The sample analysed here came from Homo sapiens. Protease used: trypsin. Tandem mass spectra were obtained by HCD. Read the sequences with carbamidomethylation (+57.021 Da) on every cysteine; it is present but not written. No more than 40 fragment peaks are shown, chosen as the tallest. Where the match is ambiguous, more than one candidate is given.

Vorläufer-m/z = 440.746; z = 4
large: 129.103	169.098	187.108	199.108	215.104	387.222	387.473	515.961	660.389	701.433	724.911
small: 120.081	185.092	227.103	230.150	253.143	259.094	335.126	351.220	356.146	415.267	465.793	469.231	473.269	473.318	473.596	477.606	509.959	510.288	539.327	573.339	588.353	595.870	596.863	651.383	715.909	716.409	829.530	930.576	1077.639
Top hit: VDPEELFTKLDRIGK
Certainty: 0.99
Runners-up: none
Molecular formula: C79H130N20O25; Monoisotopic mass: 1758.9516 Da; Share of listed intensity explained: 86%; From protein: Serine/threonine-protein kinase 25 (STK25, O00506); Species: Homo sapiens; Neutral mass: 1758.955 Da; Stretches of unproven order: V1-D2, R12-K15
Explained peaks: immonium F = 120.08, y1-H2O+ = 129.10, a2+ = 187.11, int. PE-CO = 199.11, b2+ = 215.10, int. PE = 227.10, int. TK = 230.15, int. EE = 259.09, y6++ = 351.22, int. PEE = 356.15, y13++++ = 387.22, y13++++ isotope = 387.47, y7++ = 415.27, y8++ = 465.79, int. PEEL = 469.23, y4+ = 473.32, y13+++ = 515.96, y9++ = 539.33, y5+ = 588.35, y10++ = 595.87, y11-H2O++ = 651.38, y11++ = 660.39, y6+ = 701.43, y12-H2O++ = 715.91, y12-H2O++ isotope = 716.41, y12++ = 724.91, y7+ = 829.53, y8+ = 930.58, y9+ = 1077.64